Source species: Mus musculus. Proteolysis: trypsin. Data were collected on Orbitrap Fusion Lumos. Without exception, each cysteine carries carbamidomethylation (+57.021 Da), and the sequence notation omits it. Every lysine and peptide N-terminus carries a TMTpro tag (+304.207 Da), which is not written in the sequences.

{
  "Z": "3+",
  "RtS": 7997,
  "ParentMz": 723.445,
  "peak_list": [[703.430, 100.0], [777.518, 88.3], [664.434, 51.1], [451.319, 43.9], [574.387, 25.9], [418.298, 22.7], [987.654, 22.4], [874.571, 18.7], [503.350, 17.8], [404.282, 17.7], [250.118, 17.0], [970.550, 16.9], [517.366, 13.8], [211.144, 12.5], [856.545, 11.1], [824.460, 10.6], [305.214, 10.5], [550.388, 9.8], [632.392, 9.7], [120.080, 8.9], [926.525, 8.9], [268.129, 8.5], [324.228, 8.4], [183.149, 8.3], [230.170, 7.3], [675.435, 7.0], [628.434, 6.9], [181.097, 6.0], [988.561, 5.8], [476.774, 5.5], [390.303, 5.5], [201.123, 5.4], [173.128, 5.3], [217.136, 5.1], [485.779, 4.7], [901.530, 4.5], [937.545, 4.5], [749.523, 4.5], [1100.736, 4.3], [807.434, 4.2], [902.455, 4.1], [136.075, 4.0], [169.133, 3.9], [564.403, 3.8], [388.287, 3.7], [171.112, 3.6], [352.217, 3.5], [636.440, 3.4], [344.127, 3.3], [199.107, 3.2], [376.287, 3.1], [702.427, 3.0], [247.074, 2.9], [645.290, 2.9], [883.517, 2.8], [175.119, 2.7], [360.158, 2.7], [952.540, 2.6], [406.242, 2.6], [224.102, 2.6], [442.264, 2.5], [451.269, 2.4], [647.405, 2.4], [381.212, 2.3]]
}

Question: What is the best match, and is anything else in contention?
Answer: IVFIPLLMLCNVK
Assignment confidence: confident, 99%

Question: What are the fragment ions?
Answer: 120.080: immonium F; 183.149: internal IP-CO; 211.144: internal IP; 305.214: tag ion; 324.228: internal IPL; 390.303: a1; 418.298: b1; 451.319: y1; 517.366: b2; 550.388: y2; 636.440: a3; 647.405: y3-NH3; 664.434: b3; 749.523: a4; 777.518: b4; 807.434: y4-NH3; 824.460: y4; 874.571: b5; 937.545: y5; 987.654: b6; 1100.736: b7